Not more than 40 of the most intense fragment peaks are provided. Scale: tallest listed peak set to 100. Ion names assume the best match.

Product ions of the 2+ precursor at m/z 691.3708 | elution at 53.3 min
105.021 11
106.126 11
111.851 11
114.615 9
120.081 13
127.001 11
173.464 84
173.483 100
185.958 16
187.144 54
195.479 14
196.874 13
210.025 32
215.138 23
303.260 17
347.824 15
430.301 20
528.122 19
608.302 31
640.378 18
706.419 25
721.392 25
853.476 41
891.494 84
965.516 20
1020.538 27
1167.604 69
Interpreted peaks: 608.302 y5+, 721.392 y6+ +L, 891.494 y8+ +GL, 1020.538 y9+ +E, 1167.604 y10+ +F, 215.138 b2+ +TI, 187.144 a2+, 120.081 imm F
Plausible peptides: {"TIFEGLLSNYPK": 0.90}
Elemental formula: C65H100N14O19
Matched intensity: 40%
Bond coverage: 5 of 11
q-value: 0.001
Species: Schizosaccharomyces japonicus
Order not shown by the fragments: T1-I2, G5-L6, S8-K12

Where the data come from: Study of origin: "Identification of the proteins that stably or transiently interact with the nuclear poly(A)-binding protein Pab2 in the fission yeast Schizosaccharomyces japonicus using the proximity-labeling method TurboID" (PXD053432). The sample was sourced from Schizosaccharomyces japonicus. Conditions of this sample: material: vegetative cells; genotype: Pab2-TurboID fusion; treatment: bait: Pab2-TurboID proximity labeling; extract: streptavidin enrichment of biotinylated proteins. The digest was prepared with trypsin. Spectra from Orbitrap Fusion, fragmentation method HCD.